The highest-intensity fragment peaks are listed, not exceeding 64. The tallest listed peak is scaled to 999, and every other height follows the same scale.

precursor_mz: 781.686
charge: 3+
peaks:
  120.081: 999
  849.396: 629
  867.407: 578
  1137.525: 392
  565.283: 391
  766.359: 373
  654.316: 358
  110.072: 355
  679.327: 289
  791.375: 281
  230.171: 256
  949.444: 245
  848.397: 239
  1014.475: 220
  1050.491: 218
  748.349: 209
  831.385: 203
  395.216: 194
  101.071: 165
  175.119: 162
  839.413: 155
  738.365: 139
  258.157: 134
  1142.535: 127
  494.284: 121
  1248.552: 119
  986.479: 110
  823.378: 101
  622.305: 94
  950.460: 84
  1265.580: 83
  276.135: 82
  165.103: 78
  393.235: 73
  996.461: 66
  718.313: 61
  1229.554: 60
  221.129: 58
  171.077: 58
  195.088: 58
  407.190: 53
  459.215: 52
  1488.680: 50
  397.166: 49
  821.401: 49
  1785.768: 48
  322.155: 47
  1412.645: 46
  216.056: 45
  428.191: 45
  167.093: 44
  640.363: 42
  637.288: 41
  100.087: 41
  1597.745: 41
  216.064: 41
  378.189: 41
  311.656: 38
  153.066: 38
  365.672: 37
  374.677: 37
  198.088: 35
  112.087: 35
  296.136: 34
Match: (tmt)-YGDGGSTFQSTTGHC(cam)VHM(ox)R, 99%
Calculated monoisotopic mass: 2342.0371 Da
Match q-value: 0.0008
Source protein: Heterogeneous nuclear ribonucleoprotein H (HNRNPH1, P31943)
Residues: 276-294
Neutral mass: 2342.036 Da
Identified fragments: 101.071 = imm Q; 110.072 = imm H; 112.087 = imm R-NH3; 120.081 = imm F; 153.066 = y2-NH3++; 167.093 = internal-GH-CO; 175.119 = y1; 195.088 = internal-GH; 230.171 = whole tag; 258.157 = y2-CH4SO; 276.135 = internal-FQ; 296.136 = internal-TGH; 322.155 = y2; 393.235 = b1; 395.216 = y3-CH4SO; 397.166 = internal-HC(cam)V; 428.191 = y6++; 459.215 = y3; 494.284 = y4-CH4SO; 565.283 = b3; 622.305 = b4; 654.316 = y5-CH4SO; 679.327 = b5; 718.313 = y5; 738.365 = a6; 748.349 = b6-H2O; 766.359 = b6; 791.375 = y6-CH4SO; 839.413 = a7; 848.397 = y7-CH4SO; 849.396 = b7-H2O; 867.407 = b7; 949.444 = y8-CH4SO; 986.479 = a8; 996.461 = b8-H2O; 1014.475 = b8; 1050.491 = y9-CH4SO; 1137.525 = y10-CH4SO; 1142.535 = b9; 1265.580 = y11-CH4SO; 1412.645 = y12-CH4SO; 1488.680 = b13; 1785.768 = b15

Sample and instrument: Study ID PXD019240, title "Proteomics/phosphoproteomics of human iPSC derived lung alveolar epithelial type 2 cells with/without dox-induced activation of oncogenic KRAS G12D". Species: Homo sapiens. The sample: strain: iPSC line with NKX2-1 GFP and SFTPC tdTomato reporters; material: iPSC-derived alveolar epithelial type 2 cells; genotype: doxycycline-inducible KRAS G12D in AAVS1; extract: whole proteome; tmt mix: doxycycline vs vehicle. Cleavage enzyme: trypsin. MS/MS acquired on Q Exactive HF-X. Multiply charged fragments may be listed at their singly charged m/z, since the data were charge-deconvoluted.